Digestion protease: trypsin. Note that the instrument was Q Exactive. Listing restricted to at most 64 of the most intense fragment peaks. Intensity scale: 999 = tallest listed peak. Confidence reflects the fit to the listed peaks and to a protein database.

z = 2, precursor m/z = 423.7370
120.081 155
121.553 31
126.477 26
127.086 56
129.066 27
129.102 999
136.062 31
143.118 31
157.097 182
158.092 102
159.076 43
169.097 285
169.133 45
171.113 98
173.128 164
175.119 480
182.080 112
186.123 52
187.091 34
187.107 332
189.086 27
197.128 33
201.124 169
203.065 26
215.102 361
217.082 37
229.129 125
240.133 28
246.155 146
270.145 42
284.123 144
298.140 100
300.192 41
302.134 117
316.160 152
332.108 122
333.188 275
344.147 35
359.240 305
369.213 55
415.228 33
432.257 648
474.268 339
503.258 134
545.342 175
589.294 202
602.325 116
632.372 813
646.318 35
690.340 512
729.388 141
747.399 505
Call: VDSLVSAR, firm, 99%
Chemical formula: C35H63N11O13; Monoisotopic mass: 845.4607 Da; Precursor mass error: -1.5 ppm; Intensity explained: 54%; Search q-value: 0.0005; Precursor neutral mass: 845.459 Da; Cleavage: one end was not made by the enzyme
Marked peaks:
* 158.092 = y1-NH3
* 159.076 = internal SA
* 173.128 = internal SL-CO
* 175.119 = y1
* 187.107 = a2
* 201.124 = internal SL
* 203.065 = internal DS
* 215.102 = b2
* 229.129 = y2-NH3
* 246.155 = y2
* 284.123 = b3-H2O
* 300.192 = internal SLV
* 302.134 = b3
* 316.160 = y3-NH3
* 333.188 = y3
* 415.228 = precursor-NH3++
* 432.257 = y4
* 545.342 = y5
* 632.372 = y6
* 729.388 = y7-H2O
* 747.399 = y7